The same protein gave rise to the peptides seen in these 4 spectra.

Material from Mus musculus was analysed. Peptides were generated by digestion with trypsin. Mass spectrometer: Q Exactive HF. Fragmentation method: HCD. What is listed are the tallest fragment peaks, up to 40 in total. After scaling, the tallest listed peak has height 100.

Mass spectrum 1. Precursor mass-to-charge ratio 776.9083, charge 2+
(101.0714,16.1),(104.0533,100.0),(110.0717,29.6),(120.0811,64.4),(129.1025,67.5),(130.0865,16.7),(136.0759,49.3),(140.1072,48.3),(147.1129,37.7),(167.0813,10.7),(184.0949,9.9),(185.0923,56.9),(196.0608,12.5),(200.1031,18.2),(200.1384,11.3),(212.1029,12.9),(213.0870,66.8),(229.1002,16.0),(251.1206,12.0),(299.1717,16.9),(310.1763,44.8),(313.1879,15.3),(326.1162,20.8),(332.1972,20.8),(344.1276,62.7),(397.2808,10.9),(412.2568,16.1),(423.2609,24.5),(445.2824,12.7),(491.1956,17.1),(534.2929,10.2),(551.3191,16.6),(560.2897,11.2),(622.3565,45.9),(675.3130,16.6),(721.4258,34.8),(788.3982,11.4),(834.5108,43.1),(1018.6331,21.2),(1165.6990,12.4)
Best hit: DPMFK[Succinyl]LVAQLYK
Estimated confidence: very strong
Marked peaks: 101.0714 -> immonium Q, 104.0533 -> immonium M, 120.0811 -> immonium F, 129.1025 -> y1-H2O, 130.0865 -> y1-NH3, 136.0759 -> immonium Y, 147.1129 -> y1, 185.0923 -> a2, 200.1031 -> int AQ, 213.0870 -> b2, 229.1002 -> int PM, 299.1717 -> int VAQ, 310.1763 -> y2, 313.1879 -> int AQL, 326.1162 -> b3-H2O, 344.1276 -> b3, 412.2568 -> int LVAQ, 423.2609 -> y3, 491.1956 -> b4, 534.2929 -> y4-NH3, 551.3191 -> y4, 622.3565 -> y5, 721.4258 -> y6, 834.5108 -> y7

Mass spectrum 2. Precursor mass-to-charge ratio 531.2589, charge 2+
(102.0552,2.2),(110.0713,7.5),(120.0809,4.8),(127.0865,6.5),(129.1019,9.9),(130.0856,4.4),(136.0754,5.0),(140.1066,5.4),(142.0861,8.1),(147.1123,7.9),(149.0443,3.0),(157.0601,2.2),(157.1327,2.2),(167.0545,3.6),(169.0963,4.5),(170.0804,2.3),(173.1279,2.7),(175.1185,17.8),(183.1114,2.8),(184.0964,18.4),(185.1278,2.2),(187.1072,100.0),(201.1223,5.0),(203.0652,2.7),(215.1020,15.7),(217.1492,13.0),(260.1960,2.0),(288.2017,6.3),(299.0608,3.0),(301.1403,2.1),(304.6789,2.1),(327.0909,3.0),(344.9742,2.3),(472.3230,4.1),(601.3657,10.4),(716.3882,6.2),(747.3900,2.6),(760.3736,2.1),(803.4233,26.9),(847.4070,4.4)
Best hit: DVSDEK[Succinyl]LR
Estimated confidence: strong
Marked peaks: 102.0552 -> immonium E, 175.1185 -> y1, 187.1072 -> a2, 203.0652 -> int SD, 215.1020 -> b2, 288.2017 -> y2, 760.3736 -> y5, 847.4070 -> y6

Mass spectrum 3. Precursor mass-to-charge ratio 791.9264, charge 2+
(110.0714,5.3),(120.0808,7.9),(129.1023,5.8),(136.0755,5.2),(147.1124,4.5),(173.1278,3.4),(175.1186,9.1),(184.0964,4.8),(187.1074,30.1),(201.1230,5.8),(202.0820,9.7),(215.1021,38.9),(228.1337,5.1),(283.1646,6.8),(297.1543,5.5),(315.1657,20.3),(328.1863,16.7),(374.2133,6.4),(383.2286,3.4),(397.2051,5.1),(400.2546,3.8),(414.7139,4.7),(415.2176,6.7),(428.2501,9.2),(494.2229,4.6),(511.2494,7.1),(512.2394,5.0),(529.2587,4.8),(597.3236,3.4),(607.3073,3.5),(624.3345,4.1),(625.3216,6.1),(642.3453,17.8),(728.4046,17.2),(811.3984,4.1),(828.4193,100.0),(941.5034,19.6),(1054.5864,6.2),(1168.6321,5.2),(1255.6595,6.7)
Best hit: DVLSNLIPK[Succinyl]EQAR
Estimated confidence: very strong
Marked peaks: 173.1278 -> int LS-CO, 175.1186 -> y1, 187.1074 -> a2, 201.1230 -> int LS, 202.0820 -> int SN, 215.1021 -> b2, 228.1337 -> int NL, 297.1543 -> int LSN-H2O, 315.1657 -> int LSN, 328.1863 -> b3, 374.2133 -> y3, 397.2051 -> b4-H2O, 414.7139 -> y6(2+), 415.2176 -> b4, 428.2501 -> int LSNL, 511.2494 -> b5-H2O, 512.2394 -> b5-NH3, 529.2587 -> b5, 624.3345 -> b6-H2O, 625.3216 -> b6-NH3, 642.3453 -> b6, 811.3984 -> y6-NH3, 828.4193 -> y6, 941.5034 -> y7, 1054.5864 -> y8, 1168.6321 -> y9, 1255.6595 -> y10

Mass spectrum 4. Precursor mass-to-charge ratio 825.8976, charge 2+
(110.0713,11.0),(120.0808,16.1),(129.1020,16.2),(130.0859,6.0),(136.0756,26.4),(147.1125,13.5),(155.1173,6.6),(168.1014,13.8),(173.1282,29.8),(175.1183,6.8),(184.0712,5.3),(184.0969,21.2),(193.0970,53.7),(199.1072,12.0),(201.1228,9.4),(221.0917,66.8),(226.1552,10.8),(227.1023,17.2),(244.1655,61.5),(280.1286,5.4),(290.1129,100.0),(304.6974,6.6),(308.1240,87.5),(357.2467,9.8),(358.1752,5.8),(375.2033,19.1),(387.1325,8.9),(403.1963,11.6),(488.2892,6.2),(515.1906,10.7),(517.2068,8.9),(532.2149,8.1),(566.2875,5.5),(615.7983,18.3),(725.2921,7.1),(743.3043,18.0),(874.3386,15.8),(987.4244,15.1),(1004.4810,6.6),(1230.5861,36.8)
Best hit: GYSIPEC[Carbamidomethyl]QK[Succinyl]MLPK
Estimated confidence: very strong
Marked peaks: 129.1020 -> y1-H2O, 130.0859 -> y1-NH3, 136.0756 -> immonium Y, 147.1125 -> y1, 173.1282 -> int SI-CO, 193.0970 -> a2, 199.1072 -> int PE-CO, 201.1228 -> int SI, 221.0917 -> b2, 226.1552 -> y2-H2O, 227.1023 -> int PE, 244.1655 -> y2, 280.1286 -> a3, 290.1129 -> b3-H2O, 308.1240 -> b3, 357.2467 -> y3, 387.1325 -> int PEC[Carbamidomethyl], 403.1963 -> b4-H2O, 488.2892 -> y4, 515.1906 -> int PEC[Carbamidomethyl]Q, 517.2068 -> int C[Carbamidomethyl]QK[Succinyl], 615.7983 -> y9(2+), 743.3043 -> int PEC[Carbamidomethyl]QK[Succinyl], 874.3386 -> int PEC[Carbamidomethyl]QK[Succinyl]M, 1004.4810 -> y7, 1230.5861 -> y9

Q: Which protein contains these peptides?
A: Citrate synthase, mitochondrial (Cs, Q9CZU6).

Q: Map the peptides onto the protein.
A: DVLSNLIPKEQAR (35-47), GYSIPECQKMLPK (95-107), DVSDEKLR (322-329), DPMFKLVAQLYK (371-382).

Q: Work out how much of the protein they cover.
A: 46 out of 464 residues (10%).